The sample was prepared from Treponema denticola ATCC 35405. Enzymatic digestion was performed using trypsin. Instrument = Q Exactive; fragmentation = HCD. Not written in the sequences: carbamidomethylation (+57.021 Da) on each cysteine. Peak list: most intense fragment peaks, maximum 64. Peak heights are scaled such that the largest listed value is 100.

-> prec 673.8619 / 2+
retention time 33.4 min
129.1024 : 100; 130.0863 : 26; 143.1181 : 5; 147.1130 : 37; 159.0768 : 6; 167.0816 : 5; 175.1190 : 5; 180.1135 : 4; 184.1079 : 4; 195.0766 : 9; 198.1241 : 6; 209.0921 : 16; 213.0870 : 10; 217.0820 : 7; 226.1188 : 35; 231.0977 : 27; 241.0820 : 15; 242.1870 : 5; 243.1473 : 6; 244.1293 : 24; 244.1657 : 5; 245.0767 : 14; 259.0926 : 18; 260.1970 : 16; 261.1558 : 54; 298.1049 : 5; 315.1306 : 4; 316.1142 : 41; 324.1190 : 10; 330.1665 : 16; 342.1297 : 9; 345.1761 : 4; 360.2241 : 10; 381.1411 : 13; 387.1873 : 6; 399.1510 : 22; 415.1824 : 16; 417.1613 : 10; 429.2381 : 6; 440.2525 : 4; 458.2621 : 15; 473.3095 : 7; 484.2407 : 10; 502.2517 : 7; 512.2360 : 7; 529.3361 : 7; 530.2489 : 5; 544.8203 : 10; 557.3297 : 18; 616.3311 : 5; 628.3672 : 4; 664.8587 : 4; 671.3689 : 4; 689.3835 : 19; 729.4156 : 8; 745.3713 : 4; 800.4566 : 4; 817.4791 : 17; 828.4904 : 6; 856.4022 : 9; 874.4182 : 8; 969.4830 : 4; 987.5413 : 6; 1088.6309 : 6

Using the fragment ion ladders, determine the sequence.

Precursor m/z 673.8619, charge 2+, neutral mass 1345.709 Da.

The y-ion series, read from the C-terminus, with a start of 19.018 (water plus a proton):
y1 147.1130: +128.0952 = K
y2 261.1558: +114.0428 = N
y3 360.2241: +99.0683 = V
y4 473.3095: +113.0854 = L/I
y6 689.3835: +216.0740 = possibly D + T, or E + S
y7 817.4791: +128.0956 = K
y ion 1088.6309: +271.1518 = an open gap
MH+ exceeds the last y ion by 258.09, corresponding to perhaps E + E

b series read N-terminus first; origin at a proton (1.007):
b2 259.0926: +258.0853 = perhaps E + E
b4 417.1613: +158.0687 = possibly A + S, or G + T
b5 530.2489: +113.0876 = L/I
b7 745.3713: +215.1224 = possibly K + S
b8 874.4182: +129.0469 = E

Joining the ladders at b 745.3713 and y 689.3835: 87.03 = S

Sequence with mass gaps: (258.0853 Da)(158.0687 Da)LKSELVNK. L = Leu or Ile.

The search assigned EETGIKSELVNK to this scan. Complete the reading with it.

258.0853: EE, 258.085 by calculation
158.0687: TG, 158.069 by calculation
Total: 1345.709 Da calculated, 1345.709 Da from the precursor.

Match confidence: 99%
Assigned peaks: y1-H2O 129.1024, y2 261.1558, y1 147.1130, a2 231.0977, y1-NH3 130.0863, y2-NH3 244.1293, b4-H2O 399.1510, y6 689.3835, b2 259.0926, y7 817.4791, internal SEL 330.1665, b2-H2O 241.0820, internal IKSE 458.2621, y3 360.2241, b4 417.1613, y10 2+ 544.8203, b8-H2O 856.4022, b3-H2O 342.1297, b8 874.4182, b5-H2O 512.2360, internal SE 217.0820, y4 473.3095, a5 502.2517, internal SELV 429.2381, y2-H2O 243.1473, internal TG 159.0768, y10 1088.6309, b5 530.2489, internal IK 242.1870, b9-H2O 969.4830, b7 745.3713, y7-NH3 800.4566, internal KSE 345.1761, y6-H2O 671.3689, precursor-H2O 2+ 664.8587